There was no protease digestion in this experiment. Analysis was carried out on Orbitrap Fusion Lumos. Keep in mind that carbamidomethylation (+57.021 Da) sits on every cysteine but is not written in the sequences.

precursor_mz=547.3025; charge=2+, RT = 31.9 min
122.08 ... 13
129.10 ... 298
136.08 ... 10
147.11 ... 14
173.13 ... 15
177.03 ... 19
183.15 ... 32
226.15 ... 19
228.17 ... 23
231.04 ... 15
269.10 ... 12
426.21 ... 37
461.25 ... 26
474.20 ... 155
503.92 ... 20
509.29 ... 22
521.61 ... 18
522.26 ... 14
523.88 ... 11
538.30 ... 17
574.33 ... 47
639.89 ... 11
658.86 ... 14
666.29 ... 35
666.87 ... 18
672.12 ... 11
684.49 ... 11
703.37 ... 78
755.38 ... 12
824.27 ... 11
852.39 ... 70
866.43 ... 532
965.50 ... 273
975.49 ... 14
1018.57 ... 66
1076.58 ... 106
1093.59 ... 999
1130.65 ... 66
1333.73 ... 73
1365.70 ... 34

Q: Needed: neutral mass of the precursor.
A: The neutral mass is 1092.590 Da, from (m/z − 1.00728) × 2.

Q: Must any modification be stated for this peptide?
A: No, there is none to report.

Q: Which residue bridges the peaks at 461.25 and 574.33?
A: A residue mass of 113.08, that of leucine or isoleucine (L/I), matches the observed gap of 113.08.

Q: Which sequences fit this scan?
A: KVYELQASR
How sure: high
Could also be: nothing close

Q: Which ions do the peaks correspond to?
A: y4 (461.25), y5 (574.33), y6 (703.37), y7 (866.43), y8 (965.50), b2 (228.17), precursor-H2O²⁺ (538.30), precursor (1093.59), imm. Y (136.08)

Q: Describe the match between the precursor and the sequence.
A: The calculated value is m/z 547.3037, and the resulting error is -2.1 ppm.

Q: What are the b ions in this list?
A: b2.